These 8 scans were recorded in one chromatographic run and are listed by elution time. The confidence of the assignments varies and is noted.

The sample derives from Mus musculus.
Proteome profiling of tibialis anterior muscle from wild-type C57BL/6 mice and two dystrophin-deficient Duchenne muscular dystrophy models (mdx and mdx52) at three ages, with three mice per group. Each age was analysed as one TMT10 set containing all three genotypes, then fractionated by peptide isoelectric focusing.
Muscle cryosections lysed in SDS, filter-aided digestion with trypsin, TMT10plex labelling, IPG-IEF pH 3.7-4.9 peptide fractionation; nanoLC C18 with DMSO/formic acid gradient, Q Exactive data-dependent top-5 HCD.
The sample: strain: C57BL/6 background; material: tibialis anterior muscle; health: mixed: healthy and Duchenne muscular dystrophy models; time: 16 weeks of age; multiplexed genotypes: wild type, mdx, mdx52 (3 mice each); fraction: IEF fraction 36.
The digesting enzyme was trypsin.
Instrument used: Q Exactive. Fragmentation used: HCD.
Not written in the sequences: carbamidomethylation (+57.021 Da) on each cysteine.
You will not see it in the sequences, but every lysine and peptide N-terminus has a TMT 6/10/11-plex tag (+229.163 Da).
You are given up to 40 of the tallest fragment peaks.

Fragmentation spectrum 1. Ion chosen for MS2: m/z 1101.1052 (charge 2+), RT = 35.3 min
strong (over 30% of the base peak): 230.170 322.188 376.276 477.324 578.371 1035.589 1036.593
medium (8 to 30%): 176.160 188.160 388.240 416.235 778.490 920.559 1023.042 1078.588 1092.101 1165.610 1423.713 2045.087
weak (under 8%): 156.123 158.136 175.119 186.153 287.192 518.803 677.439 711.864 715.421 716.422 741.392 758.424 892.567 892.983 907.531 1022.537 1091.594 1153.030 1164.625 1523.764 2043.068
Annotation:
m/z 376.276: y1
m/z 477.324: y2
m/z 578.371: y3
m/z 677.439: y4
m/z 778.490: y5
m/z 907.531: y6
m/z 1165.610: y8
m/z 892.983: y11^2+
m/z 287.192: b1
m/z 416.235: b2
m/z 920.559: b4
m/z 1035.589: b5
m/z 1164.625: b6
m/z 711.864: b8^2+
m/z 1523.764: b9
m/z 388.240: a2
m/z 892.567: a4
m/z 1091.594: prec-H2O^2+
m/z 230.170: cleaved tag
m/z 1036.593: b5 iso1
m/z 1092.101: prec-H2O^2+ iso1
Proposed peptides:
1) GEFKDEEETVTTK as its M+1 isotope (0.99)
PTMs: only the fixed ones
Molecular formula: C88[13C]12H161N18[15N]3O33
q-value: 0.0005
Source protein: Clathrin interactor 1 (Clint1, Q99KN9)
Protein positions: 256-268

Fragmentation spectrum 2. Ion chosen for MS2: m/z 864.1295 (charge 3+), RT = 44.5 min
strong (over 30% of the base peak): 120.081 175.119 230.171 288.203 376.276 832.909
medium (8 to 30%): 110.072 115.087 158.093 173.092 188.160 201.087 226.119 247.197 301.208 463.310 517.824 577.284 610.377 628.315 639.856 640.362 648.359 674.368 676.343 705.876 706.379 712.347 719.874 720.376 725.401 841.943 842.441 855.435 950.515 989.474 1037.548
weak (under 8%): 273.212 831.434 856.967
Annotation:
m/z 376.276: y1
m/z 463.310: y2
m/z 610.377: y3
m/z 725.401: y4
m/z 950.515: y6
m/z 1037.548: y7
m/z 301.208: b1
m/z 639.856: b8^2+
m/z 719.874: b9^2+
m/z 273.212: a1
m/z 120.081: imm F
m/z 230.171: cleaved tag
m/z 640.362: b8^2+ iso1
m/z 720.376: b9^2+ iso1
Proposed peptides:
1) AKEFGASECISPQDFSK as its M+2 isotope (0.90)
PTMs: only the fixed ones
Molecular formula: C106[13C]12H185N24[15N]3O35S

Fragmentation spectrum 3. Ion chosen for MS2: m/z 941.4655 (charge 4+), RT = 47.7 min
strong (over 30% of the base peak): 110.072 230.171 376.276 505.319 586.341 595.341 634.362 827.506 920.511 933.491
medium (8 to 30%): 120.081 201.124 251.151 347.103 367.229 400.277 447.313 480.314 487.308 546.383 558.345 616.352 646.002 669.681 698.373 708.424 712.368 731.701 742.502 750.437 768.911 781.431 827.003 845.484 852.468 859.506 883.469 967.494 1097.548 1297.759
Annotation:
m/z 376.276: y1
m/z 505.319: y2
m/z 634.362: y3
m/z 781.431: y4
m/z 852.468: y5
m/z 967.494: y6
m/z 367.229: b1
m/z 480.314: b2
m/z 595.341: b3
m/z 708.424: b4
m/z 845.484: b5
m/z 712.368: b10^2+
m/z 768.911: b11^2+
m/z 646.002: b15^3+
m/z 669.681: b16^3+
m/z 731.701: b18^3+
m/z 487.308: y2-H2O
m/z 616.352: y3-H2O
m/z 251.151: internal IH
m/z 347.103: internal CDA
m/z 110.072: imm H
m/z 120.081: imm F
m/z 230.171: cleaved tag
Proposed peptides:
1) HIDIHPENTHILDGNAADLQAECDAFEEK as its M+2 isotope (0.90)
2) HIDIHPENTHILDGN[+0.9840]AADLQAECDAFEEK as its M+1 isotope (0.05)
The extra dalton could be deamidation or an isotope peak.
PTMs: only the fixed ones
Molecular formula: C156[13C]8H252N42[15N]2O55S
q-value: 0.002
Source protein: Glucosamine-6-phosphate deaminase 1 (Gnpda1, O88958)
Protein positions: 96-124

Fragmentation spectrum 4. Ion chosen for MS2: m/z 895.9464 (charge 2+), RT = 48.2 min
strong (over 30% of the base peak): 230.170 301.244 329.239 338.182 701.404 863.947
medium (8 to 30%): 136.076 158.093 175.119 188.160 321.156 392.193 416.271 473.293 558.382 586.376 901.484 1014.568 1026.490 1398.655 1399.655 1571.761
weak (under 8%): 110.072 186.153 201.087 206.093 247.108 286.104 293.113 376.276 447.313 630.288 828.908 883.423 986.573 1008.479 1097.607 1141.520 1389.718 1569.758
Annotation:
m/z 175.119: y1
m/z 338.182: y2
m/z 630.288: y4
m/z 329.239: b1
m/z 416.271: b2
m/z 473.293: b3
m/z 586.376: b4
m/z 701.404: b5
m/z 901.484: b7
m/z 1014.568: b8
m/z 158.093: y1-NH3
m/z 321.156: y2-NH3
m/z 1026.490: y8-CH4SO
m/z 1141.520: y9-CH4SO
m/z 1398.655: y12-CH4SO
m/z 1097.607: b9-CH4SO
m/z 1389.718: b11-CH4SO
m/z 301.244: a1
m/z 558.382: a4
m/z 986.573: a8
m/z 863.947: prec-CH4SO^2+
m/z 201.087: internal E[+14.0157]G
m/z 293.113: internal YE
m/z 136.076: imm Y
m/z 230.170: cleaved tag
m/z 1399.655: y12-CH4SO iso1
Proposed peptides:
1) VSGLDE[+14.0157]GLM[+15.9949]YEYR (0.90)
PTMs: methylation on E6 and oxidation on M9
Molecular formula: C76[13C]4H124N17[15N]O26S
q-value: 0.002
Source protein: Titin (Ttn, A2ASS6)
Protein positions: 27437-27449

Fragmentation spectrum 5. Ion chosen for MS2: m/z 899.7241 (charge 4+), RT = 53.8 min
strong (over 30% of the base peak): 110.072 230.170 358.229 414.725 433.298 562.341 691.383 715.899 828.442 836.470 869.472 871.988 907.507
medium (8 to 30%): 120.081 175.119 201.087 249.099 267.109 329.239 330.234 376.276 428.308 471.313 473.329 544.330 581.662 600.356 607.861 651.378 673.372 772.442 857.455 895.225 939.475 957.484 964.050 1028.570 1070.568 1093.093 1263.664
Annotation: nothing assigned
Proposed peptides: no reliable match

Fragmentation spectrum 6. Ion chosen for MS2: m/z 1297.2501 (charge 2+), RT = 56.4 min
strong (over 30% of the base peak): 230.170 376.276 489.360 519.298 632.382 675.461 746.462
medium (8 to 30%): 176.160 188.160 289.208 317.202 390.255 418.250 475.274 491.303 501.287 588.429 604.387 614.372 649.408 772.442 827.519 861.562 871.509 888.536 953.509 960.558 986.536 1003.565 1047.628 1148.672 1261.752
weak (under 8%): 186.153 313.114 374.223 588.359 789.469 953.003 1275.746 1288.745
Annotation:
m/z 376.276: y1
m/z 489.360: y2
m/z 588.429: y3
m/z 675.461: y4
m/z 861.562: y6
m/z 1047.628: y8
m/z 1148.672: y9
m/z 1261.752: y10
m/z 317.202: b1
m/z 418.250: b2
m/z 519.298: b3
m/z 632.382: b4
m/z 501.287: b3-H2O
m/z 614.372: b4-H2O
m/z 289.208: a1
m/z 390.255: a2
m/z 491.303: a3
m/z 604.387: a4
m/z 230.170: cleaved tag
Proposed peptides:
1) STTLRVDQ[+0.9840]SILTGESVSVIK as its M+1 isotope (0.85)
2) STTLRVDQSILTGESVSVIK as its M+2 isotope (0.05)
The extra dalton could be deamidation or an isotope peak.
PTMs: deamidation on Q8
Molecular formula: C107[13C]8H200N26[15N]2O38

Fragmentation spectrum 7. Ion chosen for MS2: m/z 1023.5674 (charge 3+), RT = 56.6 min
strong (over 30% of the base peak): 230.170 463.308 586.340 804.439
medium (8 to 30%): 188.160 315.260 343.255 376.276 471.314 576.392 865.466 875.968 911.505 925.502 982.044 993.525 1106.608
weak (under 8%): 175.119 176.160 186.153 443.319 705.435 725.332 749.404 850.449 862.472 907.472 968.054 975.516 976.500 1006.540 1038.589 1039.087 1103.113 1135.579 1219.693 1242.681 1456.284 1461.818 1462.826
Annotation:
m/z 376.276: y1
m/z 463.308: y2
m/z 576.392: y3
m/z 705.435: y4
m/z 865.466: y5
m/z 993.525: y6
m/z 1106.608: y7
m/z 1219.693: y8
m/z 1461.818: y10
m/z 343.255: b1
m/z 471.314: b2
m/z 586.340: b3
m/z 749.404: b4
m/z 850.449: b5
m/z 907.472: b6
m/z 1006.540: b7
m/z 1135.579: b8
m/z 804.439: b10^2+
m/z 875.968: b11^2+
m/z 925.502: b12^2+
m/z 982.044: b13^2+
m/z 1038.589: b14^2+
m/z 975.516: y6-H2O
m/z 976.500: y6-NH3
m/z 315.260: a1
m/z 443.319: a2
m/z 230.170: cleaved tag
m/z 1039.087: b14^2+ iso1
m/z 1462.826: y10 iso1
Proposed peptides:
1) LQDYTGVEKDE[+14.0157]VILQCEISK (0.90)
PTMs: methylation on E11
Molecular formula: C127[13C]12H229N28[15N]3O43S
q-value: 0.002
Source protein: Titin (Ttn, A2ASS6)
Protein positions: 13813-13832

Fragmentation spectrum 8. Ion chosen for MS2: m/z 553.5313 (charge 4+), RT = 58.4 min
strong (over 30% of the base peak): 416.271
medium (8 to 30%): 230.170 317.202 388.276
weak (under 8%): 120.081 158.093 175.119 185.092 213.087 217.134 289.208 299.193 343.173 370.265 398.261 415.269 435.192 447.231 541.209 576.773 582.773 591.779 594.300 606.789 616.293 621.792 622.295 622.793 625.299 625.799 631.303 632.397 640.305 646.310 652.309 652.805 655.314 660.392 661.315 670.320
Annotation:
m/z 175.119: y1
m/z 447.231: y4
m/z 594.300: y5
m/z 621.792: y11^2+
m/z 670.320: y12^2+
m/z 317.202: b1
m/z 416.271: b2
m/z 660.392: b4
m/z 158.093: y1-NH3
m/z 343.173: y3-NH3
m/z 661.315: y12-H2O^2+
m/z 398.261: b2-H2O
m/z 289.208: a1
m/z 388.276: a2
m/z 632.397: a4
m/z 185.092: internal PD-CO
m/z 213.087: internal PD
m/z 120.081: imm F
m/z 230.170: cleaved tag
m/z 622.295: y11^2+ iso1
m/z 622.793: y11^2+ iso2
Proposed peptides:
1) SVPFPDPPLAEISFSNAR + a calcium ion in place of two protons (+37.947 Da) (site open) (0.40)